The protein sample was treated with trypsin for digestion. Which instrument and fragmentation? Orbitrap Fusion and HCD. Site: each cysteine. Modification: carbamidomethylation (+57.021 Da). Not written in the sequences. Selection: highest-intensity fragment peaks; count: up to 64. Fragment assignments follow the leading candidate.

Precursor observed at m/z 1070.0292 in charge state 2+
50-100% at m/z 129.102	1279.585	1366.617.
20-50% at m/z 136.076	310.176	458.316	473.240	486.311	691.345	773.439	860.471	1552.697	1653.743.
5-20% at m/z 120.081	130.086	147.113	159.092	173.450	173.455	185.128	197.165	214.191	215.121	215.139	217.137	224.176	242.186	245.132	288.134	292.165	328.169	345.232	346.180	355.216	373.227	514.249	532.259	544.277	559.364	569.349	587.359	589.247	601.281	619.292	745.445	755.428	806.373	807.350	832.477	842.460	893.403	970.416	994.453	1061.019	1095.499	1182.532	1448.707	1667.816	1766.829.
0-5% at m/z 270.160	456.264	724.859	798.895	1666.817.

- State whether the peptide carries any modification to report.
  No, nothing to report.

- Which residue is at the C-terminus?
  Lysine (K)

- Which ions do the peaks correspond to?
  147.11 [y1], 310.18 [y2], 473.24 [y3], 544.28 [y4], 691.35 [y5], 806.37 [y6], 893.40 [y7], 994.45 [y8], 1095.50 [y9], 1182.53 [y10], 1279.59 [y11], 1366.62 [y12], 1552.70 [y13], 1653.74 [y14], 1766.83 [y15], 242.19 [b2], 373.23 [b3], 486.31 [b4], 587.36 [b5], 773.44 [b6], 860.47 [b7], 1448.71 [b13], 724.86 [b13 2+], 1666.82 [b15], 129.10 [y1-H2O], 130.09 [y1-NH3], 292.17 [y2-H2O], 224.18 [b2-H2O], 355.22 [b3-H2O], 569.35 [b5-H2O], 755.43 [b6-H2O], 842.46 [b7-H2O], 214.19 [a2], 345.23 [a3], 458.32 [a4], 559.36 [a5], 745.45 [a6], 832.48 [a7], 1061.02 [p-H2O 2+], 215.14 [int(LT)], 217.14 [int(IM-CO)], 245.13 [int(IM)], 288.13 [int(TW)], 328.17 [int(MLT-H2O)], 346.18 [int(MLT)], 532.26 [int(MLTW)], 589.25 [int(PSTTSD)], 120.08 [immonium F], 136.08 [immonium Y], 159.09 [immonium W], 1667.82 [b15 isotope]

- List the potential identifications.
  {"KIMLTWSPSTTSDFAYYK": "99%"}

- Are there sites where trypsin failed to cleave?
  1 found, after K1.

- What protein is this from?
  Fibronectin domain-containing lipoprotein (SMUL_0845, A0AA86AM29, Sulfurospirillum multivorans), residues 234 to 251.

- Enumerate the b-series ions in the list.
  b2, b3, b4, b5, b6, b7, b13 and b15.